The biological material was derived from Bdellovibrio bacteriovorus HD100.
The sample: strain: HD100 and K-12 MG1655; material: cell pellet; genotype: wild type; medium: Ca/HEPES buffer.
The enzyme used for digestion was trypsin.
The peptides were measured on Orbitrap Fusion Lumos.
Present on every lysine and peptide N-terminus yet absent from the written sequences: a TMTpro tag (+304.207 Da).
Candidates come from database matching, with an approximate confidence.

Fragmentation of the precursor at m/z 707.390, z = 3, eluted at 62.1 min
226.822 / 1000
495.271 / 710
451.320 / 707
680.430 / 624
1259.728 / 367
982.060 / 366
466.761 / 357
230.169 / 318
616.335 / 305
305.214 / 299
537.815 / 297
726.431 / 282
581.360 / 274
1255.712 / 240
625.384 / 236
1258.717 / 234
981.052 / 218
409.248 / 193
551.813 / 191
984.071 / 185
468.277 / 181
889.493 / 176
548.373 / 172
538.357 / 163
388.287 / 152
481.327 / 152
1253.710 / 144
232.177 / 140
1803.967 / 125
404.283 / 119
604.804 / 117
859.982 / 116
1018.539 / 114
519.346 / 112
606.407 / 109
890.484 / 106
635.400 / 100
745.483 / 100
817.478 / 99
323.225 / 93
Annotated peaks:
451.32 y1 +K
538.36 y2 +S
625.38 y3 +S
726.43 y4 +T
889.49 y5 +Y
1018.54 y6 +E
468.28 b1 +Y
581.36 b2 +L
680.43 b3 +V
409.25 b4++ +H
466.76 b5++ +D
495.27 b6++ +G
551.81 b7++ +L
616.34 b8++ +E
305.21 whole tag
Assignment: YLVHDGLEYTSSK (confidence 99%)
PTMs: only the fixed ones
Elemental formula: C84[13C]14H152N18[15N]4O29
Calculated mass: 2119.1447 Da
Backbone bonds with an ion: 12 of 12
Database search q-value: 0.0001
Protein: Lipoprotein (Bd3634, Q6MHB6)
Position in protein: 343-355
Precursor neutral mass: 2119.148 Da